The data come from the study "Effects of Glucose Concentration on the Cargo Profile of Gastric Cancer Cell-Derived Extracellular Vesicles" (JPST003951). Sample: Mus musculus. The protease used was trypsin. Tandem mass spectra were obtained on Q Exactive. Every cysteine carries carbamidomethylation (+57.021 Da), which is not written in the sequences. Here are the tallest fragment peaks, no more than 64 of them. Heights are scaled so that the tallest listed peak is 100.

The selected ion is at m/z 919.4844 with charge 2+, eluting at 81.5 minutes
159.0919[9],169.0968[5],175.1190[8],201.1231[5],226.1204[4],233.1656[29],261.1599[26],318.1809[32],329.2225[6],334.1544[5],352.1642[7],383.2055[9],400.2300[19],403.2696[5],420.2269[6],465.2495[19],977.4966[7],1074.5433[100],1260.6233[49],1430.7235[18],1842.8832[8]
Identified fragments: 175.1190 is y1 +R | 400.2300 is y3 +PQ | 977.4966 is y8 | 1074.5433 is y9 +P | 1260.6233 is y10 +W | 1430.7235 is y12 +GI | 261.1599 is b2 +FL | 465.2495 is b4 +FG | 383.2055 is y3-17 | 233.1656 is a2 | 169.0968 is internal-PA | 226.1204 is internal-PQ | 318.1809 is internal-LFG | 159.0919 is Imm-W
Call: FLFGIWPAVMFEPQR (very strong, 99%)
Modified residues: none
Formula: C91H128N20O19S
Precursor error: +8.5 ppm
Explained intensity: 89%
Bonds covered: 8 of 14
Species: Mus musculus
Precursor neutral mass: 1836.954 Da
Order not fixed by the main ion series: F1-L2, A8-E12, P13-Q14